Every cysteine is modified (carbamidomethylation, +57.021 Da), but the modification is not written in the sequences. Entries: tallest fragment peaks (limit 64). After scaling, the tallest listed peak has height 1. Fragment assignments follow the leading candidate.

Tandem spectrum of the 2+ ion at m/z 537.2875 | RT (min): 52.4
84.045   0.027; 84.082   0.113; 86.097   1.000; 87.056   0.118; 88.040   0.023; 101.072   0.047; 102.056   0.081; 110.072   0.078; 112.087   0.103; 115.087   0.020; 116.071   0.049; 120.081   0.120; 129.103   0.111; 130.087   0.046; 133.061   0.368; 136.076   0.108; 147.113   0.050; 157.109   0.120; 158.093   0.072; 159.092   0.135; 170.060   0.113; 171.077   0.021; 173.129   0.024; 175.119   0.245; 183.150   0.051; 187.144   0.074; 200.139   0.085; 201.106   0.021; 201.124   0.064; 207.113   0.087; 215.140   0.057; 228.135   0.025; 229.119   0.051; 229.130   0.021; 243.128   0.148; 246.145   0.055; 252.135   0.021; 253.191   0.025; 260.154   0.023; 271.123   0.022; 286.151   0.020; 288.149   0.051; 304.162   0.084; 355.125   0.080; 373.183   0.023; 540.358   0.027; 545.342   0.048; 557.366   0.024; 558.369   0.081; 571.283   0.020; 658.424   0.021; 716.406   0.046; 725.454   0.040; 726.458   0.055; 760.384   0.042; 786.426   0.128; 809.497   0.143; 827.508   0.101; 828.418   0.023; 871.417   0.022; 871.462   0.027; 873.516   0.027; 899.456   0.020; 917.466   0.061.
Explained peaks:
86.097 → imm(L/I)
112.087 → imm(R-17)
157.109 → y1-18
158.093 → y1-17
159.092 → imm(W)
175.119 → y1
229.130 → y2-17
260.154 → a2
271.123 → b2-17
286.151 → y3-17
288.149 → b2
373.183 → y4-17
571.283 → b4
786.426 → y7
828.418 → b7
871.462 → a8
899.456 → b8
917.466 → y8
Candidate peptides:
* RMPWISGAR - 99%
Monoisotopic mass: 1072.5600 Da; Error: +0.4 ppm

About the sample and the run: Proteolysis: trypsin. The data come from Q Exactive.